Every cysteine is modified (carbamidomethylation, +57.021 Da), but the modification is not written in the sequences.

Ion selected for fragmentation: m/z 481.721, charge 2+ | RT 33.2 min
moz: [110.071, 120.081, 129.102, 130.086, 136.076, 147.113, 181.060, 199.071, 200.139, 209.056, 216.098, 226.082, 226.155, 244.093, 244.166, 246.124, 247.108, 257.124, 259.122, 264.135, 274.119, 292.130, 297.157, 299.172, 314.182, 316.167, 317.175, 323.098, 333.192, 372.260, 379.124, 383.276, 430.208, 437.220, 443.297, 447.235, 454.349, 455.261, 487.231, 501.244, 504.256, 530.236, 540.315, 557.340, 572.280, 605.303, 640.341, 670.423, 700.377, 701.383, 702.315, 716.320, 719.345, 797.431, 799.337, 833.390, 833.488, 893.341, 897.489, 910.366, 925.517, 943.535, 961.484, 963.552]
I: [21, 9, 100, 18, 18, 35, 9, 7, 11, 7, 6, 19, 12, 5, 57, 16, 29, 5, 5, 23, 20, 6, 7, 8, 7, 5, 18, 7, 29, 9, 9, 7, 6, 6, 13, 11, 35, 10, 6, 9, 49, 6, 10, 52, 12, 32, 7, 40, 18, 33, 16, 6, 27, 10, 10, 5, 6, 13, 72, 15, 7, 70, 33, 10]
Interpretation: ENNTGNWK [confident]
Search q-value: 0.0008
Neutral mass: 961.427 Da
Peak assignments: 129.102 y1-H2O, 130.086 y1-NH3, 147.113 y1, 216.098 a2, 226.082 b2-H2O, 244.093 b2, 316.167 y2-NH3, 333.192 y2, 430.208 y3-NH3, 447.235 y3, 487.231 y4-NH3, 504.256 y4, 605.303 y5, 702.315 y6-NH3, 719.345 y6, 833.390 y7

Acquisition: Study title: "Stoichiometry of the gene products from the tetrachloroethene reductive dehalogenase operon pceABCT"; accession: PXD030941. The digestion used trypsin. MS used: Orbitrap Exploris 480.